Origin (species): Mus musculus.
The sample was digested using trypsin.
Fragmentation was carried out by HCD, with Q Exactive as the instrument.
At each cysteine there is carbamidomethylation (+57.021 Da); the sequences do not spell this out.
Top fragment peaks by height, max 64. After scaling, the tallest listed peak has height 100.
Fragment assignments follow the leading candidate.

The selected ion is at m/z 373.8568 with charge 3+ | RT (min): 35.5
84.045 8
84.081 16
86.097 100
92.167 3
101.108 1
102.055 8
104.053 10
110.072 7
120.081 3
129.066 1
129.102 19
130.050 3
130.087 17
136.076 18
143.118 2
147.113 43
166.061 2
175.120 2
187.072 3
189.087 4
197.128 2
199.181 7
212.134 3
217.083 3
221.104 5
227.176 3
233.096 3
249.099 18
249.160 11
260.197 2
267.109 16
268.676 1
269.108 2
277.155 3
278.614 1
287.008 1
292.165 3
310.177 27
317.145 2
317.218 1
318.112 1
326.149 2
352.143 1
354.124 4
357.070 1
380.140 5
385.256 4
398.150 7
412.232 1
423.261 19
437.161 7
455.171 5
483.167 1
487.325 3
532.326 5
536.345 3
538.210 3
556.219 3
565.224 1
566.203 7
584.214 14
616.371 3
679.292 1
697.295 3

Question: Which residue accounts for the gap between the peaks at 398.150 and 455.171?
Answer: gap=57.021; residue=glycine (G); residue mass=57.021

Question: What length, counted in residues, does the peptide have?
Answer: 9 residues.

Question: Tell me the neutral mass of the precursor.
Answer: M = (m/z − 1.00728) × 3 = 1118.549 Da.

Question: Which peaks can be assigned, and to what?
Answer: 147.113: y1 | 310.177: y2 | 423.261: y3 | 212.134: y3^2+ | 536.345: y4 | 268.676: y4^2+ | 267.109: b2 | 398.150: b3 | 455.171: b4 | 584.214: b5 | 697.295: b6 | 129.102: y1-H2O | 130.087: y1-NH3 | 292.165: y2-H2O | 249.099: b2-H2O | 380.140: b3-H2O | 437.161: b4-H2O | 566.203: b5-H2O | 679.292: b6-H2O | 102.055: a1 | 556.219: a5 | 187.072: internal-GE | 199.181: internal-IL-CO | 227.176: internal-IL | 249.160: internal-LY-CO | 269.108: internal-HM | 277.155: internal-LY | 318.112: internal-MGE | 84.045: imm(E-H2O) | 84.081: imm(K-NH3) | 86.097: imm(L/I) | 101.108: imm(K) | 104.053: imm(M) | 110.072: imm(H) | 136.076: imm(Y)

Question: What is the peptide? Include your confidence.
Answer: EHMGEILYK
Probability: 99%

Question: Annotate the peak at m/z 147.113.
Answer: You are looking at y1 at m/z 147.113, which corresponds to the last residue (K), charge 1+.